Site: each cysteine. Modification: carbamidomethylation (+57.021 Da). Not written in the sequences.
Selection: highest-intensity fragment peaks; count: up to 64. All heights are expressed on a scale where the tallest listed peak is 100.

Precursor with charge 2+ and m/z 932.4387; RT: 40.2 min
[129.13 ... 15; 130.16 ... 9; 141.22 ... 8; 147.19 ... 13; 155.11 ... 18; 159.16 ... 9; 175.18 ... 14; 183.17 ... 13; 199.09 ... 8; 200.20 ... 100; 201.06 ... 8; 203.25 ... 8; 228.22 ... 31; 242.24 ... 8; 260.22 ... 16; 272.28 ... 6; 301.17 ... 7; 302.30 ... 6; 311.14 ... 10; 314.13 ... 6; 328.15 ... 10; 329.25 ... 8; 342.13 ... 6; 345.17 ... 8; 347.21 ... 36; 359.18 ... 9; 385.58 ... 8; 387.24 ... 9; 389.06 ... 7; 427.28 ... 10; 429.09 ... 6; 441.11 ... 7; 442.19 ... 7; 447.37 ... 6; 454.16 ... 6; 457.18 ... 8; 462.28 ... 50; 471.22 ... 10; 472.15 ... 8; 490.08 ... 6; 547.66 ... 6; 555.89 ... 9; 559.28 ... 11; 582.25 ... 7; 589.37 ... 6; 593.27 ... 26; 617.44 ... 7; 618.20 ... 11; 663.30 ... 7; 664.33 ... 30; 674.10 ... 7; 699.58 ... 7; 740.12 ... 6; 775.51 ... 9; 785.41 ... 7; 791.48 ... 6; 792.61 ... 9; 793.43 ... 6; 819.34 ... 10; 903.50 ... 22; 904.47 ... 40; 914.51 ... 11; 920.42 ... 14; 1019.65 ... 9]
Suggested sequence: NITGTDDQVQQAMN[Deamidated]SLK (99%)
Monoisotopic mass: 1862.8680 Da
Protein: Pseudouridylate synthase 7 homolog (PUS7, Q96PZ0)
Species: Homo sapiens
Order not shown by the fragments: N1-I2, T3-Q8
Explained peaks:
129.13	y1-H2O
147.19	y1
200.20	a2
228.22	b2
242.24	y2-H2O
260.22	y2
301.17	a3
311.14	b3-H2O
347.21	y3
462.28	y4
593.27	y5
664.33	y6
819.34	y15^2
903.50	y8-NH3
920.42	y8
1019.65	y9

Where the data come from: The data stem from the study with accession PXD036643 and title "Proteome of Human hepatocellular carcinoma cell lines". Taxon: Homo sapiens. The sample: run type: fraction series; strain: HCCLM3; material: cultured cells; health: hepatocellular carcinoma; medium: DMEM with 10% fetal bovine serum; extract: whole-cell lysate tryptic peptides, high-pH reversed-phase fractionated; fraction: 2. Proteolysis: trypsin. The instrument was Q Exactive HF, and the fragmentation method was HCD. Fragment tolerance: 0.5 m/z.